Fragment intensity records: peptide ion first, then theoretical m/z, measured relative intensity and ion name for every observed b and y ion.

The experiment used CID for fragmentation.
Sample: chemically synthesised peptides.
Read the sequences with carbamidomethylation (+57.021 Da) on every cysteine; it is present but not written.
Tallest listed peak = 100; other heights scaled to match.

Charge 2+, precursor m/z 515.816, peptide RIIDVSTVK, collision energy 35
    m/z:498.303 | int:100 | annotation:b4
    m/z:533.329 | int:52 | annotation:y5
    m/z:884.520 | int:30 | annotation:b8
    m/z:785.452 | int:22 | annotation:b7
    m/z:597.372 | int:8 | annotation:b5
    m/z:246.181 | int:6 | annotation:y2
    m/z:684.404 | int:6 | annotation:b6
    m/z:434.261 | int:5 | annotation:y4
    m/z:874.524 | int:3 | annotation:y8
    m/z:381.224 | int:3 | annotation:y7++
    m/z:347.229 | int:3 | annotation:y3
    m/z:383.277 | int:3 | annotation:b3
    m/z:648.356 | int:3 | annotation:y6
    m/z:270.192 | int:2 | annotation:b2
    m/z:147.113 | int:2 | annotation:y1
    m/z:761.440 | int:2 | annotation:y7
    m/z:299.190 | int:1 | annotation:b5++
    m/z:442.764 | int:1 | annotation:b8++
    m/z:342.706 | int:1 | annotation:b6++
    m/z:393.229 | int:1 | annotation:b7++

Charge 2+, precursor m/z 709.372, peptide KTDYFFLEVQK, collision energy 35
    m/z:1289.641 | int:100 | annotation:y10
    m/z:1073.567 | int:73 | annotation:y8
    m/z:1188.594 | int:63 | annotation:y9
    m/z:910.503 | int:56 | annotation:y7
    m/z:1044.504 | int:55 | annotation:b8
    m/z:763.435 | int:46 | annotation:y6
    m/z:1271.631 | int:45 | annotation:b10
    m/z:1143.572 | int:39 | annotation:b9
    m/z:616.366 | int:32 | annotation:y5
    m/z:374.240 | int:32 | annotation:y3
    m/z:503.282 | int:30 | annotation:y4
    m/z:915.461 | int:27 | annotation:b7
    m/z:655.309 | int:23 | annotation:b5
    m/z:345.177 | int:20 | annotation:b3
    m/z:802.377 | int:17 | annotation:b6
    m/z:508.240 | int:13 | annotation:b4
    m/z:275.171 | int:10 | annotation:y2
    m/z:230.150 | int:5 | annotation:b2
    m/z:458.234 | int:4 | annotation:b7++
    m/z:328.158 | int:3 | annotation:b5++
    m/z:537.287 | int:3 | annotation:y8++
    m/z:572.290 | int:2 | annotation:b9++

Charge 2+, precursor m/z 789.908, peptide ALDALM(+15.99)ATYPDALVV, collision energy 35
    m/z:613.356 | int:100 | annotation:y6
    m/z:966.460 | int:94 | annotation:b9
    m/z:776.419 | int:61 | annotation:y7
    m/z:1362.661 | int:56 | annotation:b13
    m/z:948.504 | int:53 | annotation:y9
    m/z:803.397 | int:33 | annotation:b8
    m/z:1249.577 | int:28 | annotation:b12
    m/z:631.312 | int:20 | annotation:b6
    m/z:702.349 | int:12 | annotation:b7
    m/z:877.467 | int:9 | annotation:y8
    m/z:1095.539 | int:5 | annotation:y10
    m/z:484.277 | int:4 | annotation:b5
    m/z:516.303 | int:4 | annotation:y5
    m/z:1178.540 | int:3 | annotation:b11
    m/z:1063.513 | int:2 | annotation:b10
    m/z:300.155 | int:1 | annotation:b3
    m/z:330.239 | int:1 | annotation:y3
    m/z:371.193 | int:1 | annotation:b4
    m/z:1461.729 | int:1 | annotation:b14
    m/z:1208.623 | int:1 | annotation:y11
    m/z:401.276 | int:1 | annotation:y4
    m/z:1279.660 | int:1 | annotation:y12
    m/z:1394.687 | int:1 | annotation:y13

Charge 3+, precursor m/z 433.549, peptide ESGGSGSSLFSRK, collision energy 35
    m/z:541.783 | int:100 | annotation:y11++
    m/z:441.246 | int:95 | annotation:y8++
    m/z:484.762 | int:42 | annotation:y9++
    m/z:513.272 | int:18 | annotation:y10++
    m/z:585.299 | int:16 | annotation:y12++
    m/z:412.735 | int:11 | annotation:y7++
    m/z:269.161 | int:7 | annotation:y4++
    m/z:369.219 | int:7 | annotation:y6++
    m/z:537.314 | int:6 | annotation:y4
    m/z:390.246 | int:5 | annotation:y3
    m/z:274.103 | int:4 | annotation:b3
    m/z:576.768 | int:4 | annotation:b12++
    m/z:331.125 | int:3 | annotation:b4
    m/z:195.627 | int:2 | annotation:y3++
    m/z:418.157 | int:2 | annotation:b5
    m/z:217.082 | int:2 | annotation:b2
    m/z:325.703 | int:2 | annotation:y5++
    m/z:147.113 | int:1 | annotation:y1
    m/z:650.398 | int:1 | annotation:y5
    m/z:562.210 | int:1 | annotation:b7
    m/z:737.430 | int:1 | annotation:y6
    m/z:649.242 | int:1 | annotation:b8
    m/z:303.214 | int:1 | annotation:y2
    m/z:475.178 | int:1 | annotation:b6
    m/z:968.516 | int:1 | annotation:y9
    m/z:762.326 | int:1 | annotation:b9
    m/z:152.111 | int:1 | annotation:y2++
    m/z:1025.537 | int:1 | annotation:y10
    m/z:881.484 | int:1 | annotation:y8

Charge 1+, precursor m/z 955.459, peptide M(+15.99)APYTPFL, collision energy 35
    m/z:737.387 | int:100 | annotation:y6
    m/z:580.244 | int:56 | annotation:b5
    m/z:824.365 | int:24 | annotation:b7
    m/z:376.223 | int:13 | annotation:y3
    m/z:477.271 | int:8 | annotation:y4
    m/z:677.296 | int:4 | annotation:b6
    m/z:479.196 | int:3 | annotation:b4
    m/z:808.424 | int:1 | annotation:y7
    m/z:279.170 | int:1 | annotation:y2
    m/z:640.334 | int:1 | annotation:y5
    m/z:316.133 | int:1 | annotation:b3

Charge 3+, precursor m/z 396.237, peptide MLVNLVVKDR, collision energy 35
    m/z:471.790 | int:100 | annotation:y8++
    m/z:528.332 | int:50 | annotation:y9++
    m/z:245.132 | int:18 | annotation:b2
    m/z:422.256 | int:8 | annotation:y7++
    m/z:517.309 | int:3 | annotation:y4
    m/z:344.200 | int:1 | annotation:b3
    m/z:175.119 | int:1 | annotation:y1
    m/z:365.235 | int:1 | annotation:y6++
    m/z:571.327 | int:1 | annotation:b5
    m/z:290.146 | int:1 | annotation:y2
    m/z:616.378 | int:1 | annotation:y5
    m/z:506.797 | int:1 | annotation:b9++
    m/z:418.241 | int:1 | annotation:y3
    m/z:259.158 | int:1 | annotation:y4++
    m/z:308.692 | int:1 | annotation:y5++
    m/z:729.462 | int:1 | annotation:y6
    m/z:769.464 | int:1 | annotation:b7
    m/z:670.396 | int:1 | annotation:b6
    m/z:458.243 | int:1 | annotation:b4
    m/z:209.624 | int:1 | annotation:y3++
    m/z:449.283 | int:1 | annotation:b8++
    m/z:843.505 | int:1 | annotation:y7

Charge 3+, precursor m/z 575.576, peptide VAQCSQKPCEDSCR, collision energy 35
    m/z:713.779 | int:100 | annotation:y11++
    m/z:777.808 | int:46 | annotation:y12++
    m/z:633.764 | int:28 | annotation:y10++
    m/z:813.327 | int:23 | annotation:y13++
    m/z:526.218 | int:16 | annotation:y8++
    m/z:462.171 | int:15 | annotation:y7++
    m/z:537.209 | int:7 | annotation:y4
    m/z:923.335 | int:7 | annotation:y7
    m/z:299.171 | int:5 | annotation:b3
    m/z:590.248 | int:5 | annotation:y9++
    m/z:422.182 | int:5 | annotation:y3
    m/z:802.388 | int:4 | annotation:b7
    m/z:459.202 | int:4 | annotation:b4
    m/z:674.293 | int:4 | annotation:b6
    m/z:546.234 | int:3 | annotation:b5
    m/z:171.113 | int:3 | annotation:b2
    m/z:666.251 | int:3 | annotation:y5
    m/z:652.274 | int:2 | annotation:b11++
    m/z:826.282 | int:1 | annotation:y6
    m/z:594.760 | int:1 | annotation:b10++
    m/z:401.697 | int:1 | annotation:b7++
    m/z:530.239 | int:1 | annotation:b9++
    m/z:269.108 | int:1 | annotation:y4++
    m/z:335.150 | int:1 | annotation:y2
    m/z:450.224 | int:1 | annotation:b8++
    m/z:1051.430 | int:1 | annotation:y8
    m/z:175.119 | int:1 | annotation:y1
    m/z:333.629 | int:1 | annotation:y5++
    m/z:775.805 | int:1 | annotation:b13++
    m/z:1059.471 | int:1 | annotation:b9
    m/z:1266.520 | int:1 | annotation:y10
    m/z:695.790 | int:1 | annotation:b12++

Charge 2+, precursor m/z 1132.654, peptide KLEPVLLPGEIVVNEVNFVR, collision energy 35
    m/z:1471.790 | int:100 | annotation:y13
    m/z:793.518 | int:29 | annotation:b7
    m/z:1584.874 | int:16 | annotation:y14
    m/z:1894.080 | int:8 | annotation:y17
    m/z:1188.674 | int:6 | annotation:y10
    m/z:1697.958 | int:6 | annotation:y15
    m/z:1076.635 | int:5 | annotation:b10
    m/z:680.434 | int:5 | annotation:b6
    m/z:1189.719 | int:5 | annotation:b11
    m/z:1075.589 | int:5 | annotation:y9
    m/z:877.453 | int:5 | annotation:y7
    m/z:976.521 | int:5 | annotation:y8
    m/z:1374.738 | int:4 | annotation:y12
    m/z:947.543 | int:4 | annotation:y17++
    m/z:947.592 | int:4 | annotation:b9
    m/z:634.367 | int:3 | annotation:y5
    m/z:421.256 | int:2 | annotation:y3
    m/z:1288.787 | int:2 | annotation:b12
    m/z:567.350 | int:2 | annotation:b5
    m/z:1317.716 | int:2 | annotation:y11
    m/z:535.299 | int:2 | annotation:y4
    m/z:371.229 | int:2 | annotation:b3
    m/z:1387.856 | int:2 | annotation:b13
    m/z:736.399 | int:2 | annotation:y13++
    m/z:763.410 | int:1 | annotation:y6
    m/z:1630.941 | int:1 | annotation:b15
    m/z:890.571 | int:1 | annotation:b8
    m/z:1068.607 | int:1 | annotation:y19++
    m/z:1012.065 | int:1 | annotation:y18++
    m/z:1730.010 | int:1 | annotation:b16
    m/z:468.282 | int:1 | annotation:b4
    m/z:1797.027 | int:1 | annotation:y16
    m/z:1501.899 | int:1 | annotation:b14
    m/z:815.974 | int:1 | annotation:b15++
    m/z:1045.598 | int:1 | annotation:b19++
    m/z:595.363 | int:1 | annotation:b11++
    m/z:849.483 | int:1 | annotation:y15++
    m/z:1844.053 | int:1 | annotation:b17
    m/z:922.530 | int:1 | annotation:b17++
    m/z:865.509 | int:1 | annotation:b16++
    m/z:1991.121 | int:1 | annotation:b18
    m/z:659.362 | int:1 | annotation:y11++
    m/z:694.432 | int:1 | annotation:b13++
    m/z:751.453 | int:1 | annotation:b14++

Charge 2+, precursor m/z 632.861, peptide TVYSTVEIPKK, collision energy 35
    m/z:532.803 | int:100 | annotation:y9++
    m/z:1064.599 | int:64 | annotation:y9
    m/z:614.387 | int:33 | annotation:y5
    m/z:372.261 | int:32 | annotation:y3
    m/z:901.535 | int:29 | annotation:y8
    m/z:485.345 | int:22 | annotation:y4
    m/z:713.456 | int:18 | annotation:y6
    m/z:814.503 | int:17 | annotation:y7
    m/z:201.123 | int:10 | annotation:b2
    m/z:780.377 | int:7 | annotation:b7
    m/z:364.187 | int:6 | annotation:b3
    m/z:893.461 | int:6 | annotation:b8
    m/z:582.337 | int:5 | annotation:y10++
    m/z:451.219 | int:3 | annotation:b4
    m/z:451.271 | int:3 | annotation:y8++
    m/z:651.335 | int:2 | annotation:b6
    m/z:1118.609 | int:1 | annotation:b10
    m/z:275.208 | int:1 | annotation:y2
    m/z:559.808 | int:1 | annotation:b10++
    m/z:357.231 | int:1 | annotation:y6++
    m/z:552.266 | int:1 | annotation:b5
    m/z:990.514 | int:1 | annotation:b9
    m/z:1163.667 | int:1 | annotation:y10

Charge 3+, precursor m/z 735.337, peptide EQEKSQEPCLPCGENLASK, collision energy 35
    m/z:673.316 | int:100 | annotation:y12++
    m/z:975.456 | int:88 | annotation:y9
    m/z:488.232 | int:44 | annotation:y9++
    m/z:615.277 | int:22 | annotation:b10++
    m/z:859.379 | int:13 | annotation:b7
    m/z:1229.547 | int:9 | annotation:b10
    m/z:544.774 | int:9 | annotation:y10++
    m/z:973.951 | int:9 | annotation:y17++
    m/z:718.373 | int:7 | annotation:y7
    m/z:878.404 | int:5 | annotation:y8
    m/z:909.430 | int:4 | annotation:y16++
    m/z:1088.541 | int:4 | annotation:y10
    m/z:985.933 | int:4 | annotation:b17++
    m/z:558.735 | int:4 | annotation:b9++
    m/z:532.309 | int:3 | annotation:y5
    m/z:258.108 | int:3 | annotation:b2
    m/z:258.127 | int:3 | annotation:b4++
    m/z:602.278 | int:2 | annotation:b5
    m/z:950.414 | int:2 | annotation:b16++
    m/z:663.803 | int:2 | annotation:b11++
    m/z:305.182 | int:2 | annotation:y3
    m/z:478.720 | int:1 | annotation:b8++
    m/z:1116.463 | int:1 | annotation:b9
    m/z:387.151 | int:1 | annotation:b3
    m/z:661.352 | int:1 | annotation:y6
    m/z:624.789 | int:1 | annotation:y11++
    m/z:234.145 | int:1 | annotation:y2
    m/z:1248.571 | int:1 | annotation:y11
    m/z:1345.624 | int:1 | annotation:y12
    m/z:801.866 | int:1 | annotation:y14++
    m/z:418.266 | int:1 | annotation:y4
    m/z:836.851 | int:1 | annotation:b14++
    m/z:772.329 | int:1 | annotation:b13++
    m/z:893.872 | int:1 | annotation:b15++
    m/z:439.705 | int:1 | annotation:y8++
    m/z:956.432 | int:1 | annotation:b8
    m/z:515.246 | int:1 | annotation:b4
    m/z:430.193 | int:1 | annotation:b7++
    m/z:1037.980 | int:1 | annotation:y18++
    m/z:1602.725 | int:1 | annotation:y14
    m/z:209.637 | int:1 | annotation:y4++
    m/z:730.337 | int:1 | annotation:b6

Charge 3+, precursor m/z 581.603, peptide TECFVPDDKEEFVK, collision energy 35
    m/z:756.856 | int:100 | annotation:y12++
    m/z:676.840 | int:18 | annotation:y11++
    m/z:447.732 | int:17 | annotation:y7++
    m/z:553.772 | int:12 | annotation:y9++
    m/z:505.245 | int:9 | annotation:y8++
    m/z:231.098 | int:8 | annotation:b2
    m/z:603.306 | int:7 | annotation:y10++
    m/z:391.128 | int:3 | annotation:b3
    m/z:637.265 | int:3 | annotation:b5
    m/z:1106.536 | int:2 | annotation:y9
    m/z:821.377 | int:2 | annotation:y13++
    m/z:849.345 | int:1 | annotation:b7
    m/z:538.197 | int:1 | annotation:b4
    m/z:651.335 | int:1 | annotation:y5
    m/z:390.219 | int:1 | annotation:y6++
    m/z:749.314 | int:1 | annotation:b12++
    m/z:522.292 | int:1 | annotation:y4
    m/z:894.457 | int:1 | annotation:y7
    m/z:779.430 | int:1 | annotation:y6
    m/z:393.250 | int:1 | annotation:y3
    m/z:734.318 | int:1 | annotation:b6
    m/z:798.848 | int:1 | annotation:b13++
    m/z:675.780 | int:1 | annotation:b11++
    m/z:246.181 | int:1 | annotation:y2
    m/z:1009.484 | int:1 | annotation:y8
    m/z:964.372 | int:1 | annotation:b8
    m/z:611.258 | int:1 | annotation:b10++
    m/z:1205.605 | int:1 | annotation:y10
    m/z:326.171 | int:1 | annotation:y5++
    m/z:197.128 | int:1 | annotation:y3++
    m/z:1512.704 | int:1 | annotation:y12
    m/z:1092.467 | int:1 | annotation:b9

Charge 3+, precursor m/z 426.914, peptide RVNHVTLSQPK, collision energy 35
    m/z:673.388 | int:100 | annotation:y6
    m/z:507.279 | int:85 | annotation:b4
    m/z:303.677 | int:40 | annotation:b5++
    m/z:254.143 | int:34 | annotation:b4++
    m/z:572.340 | int:23 | annotation:y5
    m/z:354.201 | int:22 | annotation:b6++
    m/z:370.220 | int:11 | annotation:b3
    m/z:459.256 | int:11 | annotation:y4
    m/z:386.732 | int:8 | annotation:y7++
    m/z:566.815 | int:8 | annotation:b10++
    m/z:518.288 | int:7 | annotation:b9++
    m/z:244.166 | int:7 | annotation:y2
    m/z:772.456 | int:5 | annotation:y7
    m/z:410.743 | int:4 | annotation:b7++
    m/z:337.198 | int:4 | annotation:y6++
    m/z:454.259 | int:3 | annotation:b8++
    m/z:606.347 | int:3 | annotation:b5
    m/z:372.224 | int:3 | annotation:y3
    m/z:455.261 | int:2 | annotation:y8++
    m/z:147.113 | int:1 | annotation:y1
    m/z:512.283 | int:1 | annotation:y9++
    m/z:707.395 | int:1 | annotation:b6
    m/z:256.177 | int:1 | annotation:b2
    m/z:286.674 | int:1 | annotation:y5++
    m/z:820.479 | int:1 | annotation:b7
    m/z:186.616 | int:1 | annotation:y3++
    m/z:230.132 | int:1 | annotation:y4++
    m/z:907.511 | int:1 | annotation:b8
    m/z:909.515 | int:1 | annotation:y8
    m/z:1035.569 | int:1 | annotation:b9
    m/z:1023.558 | int:1 | annotation:y9